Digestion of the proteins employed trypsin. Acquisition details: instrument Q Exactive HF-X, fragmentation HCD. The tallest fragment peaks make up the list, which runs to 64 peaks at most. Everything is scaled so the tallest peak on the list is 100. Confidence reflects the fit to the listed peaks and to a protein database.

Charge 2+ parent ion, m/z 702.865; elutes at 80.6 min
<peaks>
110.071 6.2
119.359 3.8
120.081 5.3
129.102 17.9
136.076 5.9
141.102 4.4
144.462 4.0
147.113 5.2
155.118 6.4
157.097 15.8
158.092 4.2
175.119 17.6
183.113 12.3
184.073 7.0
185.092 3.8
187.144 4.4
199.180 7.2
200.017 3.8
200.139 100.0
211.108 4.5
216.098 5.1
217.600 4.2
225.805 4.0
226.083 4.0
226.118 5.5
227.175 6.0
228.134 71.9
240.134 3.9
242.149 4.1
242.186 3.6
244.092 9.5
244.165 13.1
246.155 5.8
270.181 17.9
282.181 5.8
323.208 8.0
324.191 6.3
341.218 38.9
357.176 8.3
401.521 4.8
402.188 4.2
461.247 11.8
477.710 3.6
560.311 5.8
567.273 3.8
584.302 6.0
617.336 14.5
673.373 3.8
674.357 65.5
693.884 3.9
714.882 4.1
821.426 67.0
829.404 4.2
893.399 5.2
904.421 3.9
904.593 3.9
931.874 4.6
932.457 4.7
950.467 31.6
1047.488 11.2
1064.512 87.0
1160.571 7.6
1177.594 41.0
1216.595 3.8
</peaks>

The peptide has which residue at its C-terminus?
Residue: arginine (R).

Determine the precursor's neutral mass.
It is 1403.715 Da, since (m/z − 1.00728) × 2 gives that value.

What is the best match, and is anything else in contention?
NLLNEFGGVNTAR, probability 0.99

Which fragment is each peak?
120.081 is Imm-F, 129.102 is internal-GV-CO, 157.097 is internal-GV, 158.092 is y1-NH3+, 175.119 is y1+, 199.180 is internal-LL-CO, 200.139 is a2+, 211.108 is b2-NH3+, 216.098 is internal-NT, 226.083 is internal-NE-H2O, 227.175 is internal-LL, 228.134 is b2+, 244.092 is internal-NE, 246.155 is y2+, 323.208 is b3-H2O+, 324.191 is b3-NH3+, 341.218 is b3+, 357.176 is internal-LNE, 461.247 is y4+, 560.311 is y5+, 567.273 is b5-NH3+, 584.302 is b5+, 617.336 is y6+, 674.357 is y7+, 821.426 is y8+, 932.457 is y9-H2O+, 950.467 is y9+, 1047.488 is y10-NH3+, 1064.512 is y10+, 1160.571 is y11-NH3+, 1177.594 is y11+

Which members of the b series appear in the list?
b2, b3 and b5.

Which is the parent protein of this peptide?
Spermidine synthase (A0A0F7SNB1), residues 289 to 301.

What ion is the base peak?
The identity of the m/z 200.139 peak is a2+: the first 2 residues (NL), charge 1+, minus CO.